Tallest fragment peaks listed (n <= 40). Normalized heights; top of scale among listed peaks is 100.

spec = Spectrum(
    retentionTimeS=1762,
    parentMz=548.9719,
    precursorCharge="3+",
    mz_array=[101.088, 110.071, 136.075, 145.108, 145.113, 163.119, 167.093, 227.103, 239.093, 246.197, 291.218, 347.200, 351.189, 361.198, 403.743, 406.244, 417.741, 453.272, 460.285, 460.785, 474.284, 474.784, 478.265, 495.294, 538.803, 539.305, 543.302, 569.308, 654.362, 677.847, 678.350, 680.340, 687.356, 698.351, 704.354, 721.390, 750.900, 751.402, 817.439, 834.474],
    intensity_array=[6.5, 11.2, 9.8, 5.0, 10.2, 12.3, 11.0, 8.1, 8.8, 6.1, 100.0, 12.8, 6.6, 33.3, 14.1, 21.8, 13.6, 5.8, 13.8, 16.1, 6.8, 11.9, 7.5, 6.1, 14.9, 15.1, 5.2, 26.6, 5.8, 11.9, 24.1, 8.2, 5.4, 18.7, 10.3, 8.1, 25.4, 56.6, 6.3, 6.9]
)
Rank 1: [+144.1021]-H[+57.0215]RPELIEYDK[+144.1021] (prob. 70%)
Neutral mass: 1643.894 Da
Fragment assignments: 110.071 (H immonium), 136.075 (Y immonium), 227.103 (internal PE), 291.218 (y1), 361.198 (b4^2), 406.244 (y2), 417.741 (b5^2), 453.272 (internal PELI), 474.284 (b6^2), 478.265 (b2-17), 495.294 (b2), 538.803 (b7^2), 539.305 (b7^2 isotope), 543.302 (parent-17^3), 569.308 (y3), 677.847 (b9^2), 680.340 (y4-18), 698.351 (y4), 721.390 (b4), 834.474 (b5)

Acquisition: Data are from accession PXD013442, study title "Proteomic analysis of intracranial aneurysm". The sample is from Homo sapiens. Pooled tissue disrupted in liquid nitrogen, lysed in 0.5% SDS/100 mM TEAB, BCA assay; serum pooled and depleted with MARS-14 column; iTRAQ labelling; LC-MS/MS on LTQ Orbitrap. Sample conditions: material: brain vessel tissue; groups in itraq mix: control and three intracranial aneurysm subgroups (pooled). Protein cleavage by trypsin. Precursors were fragmented using HCD; instrument: LTQ Orbitrap.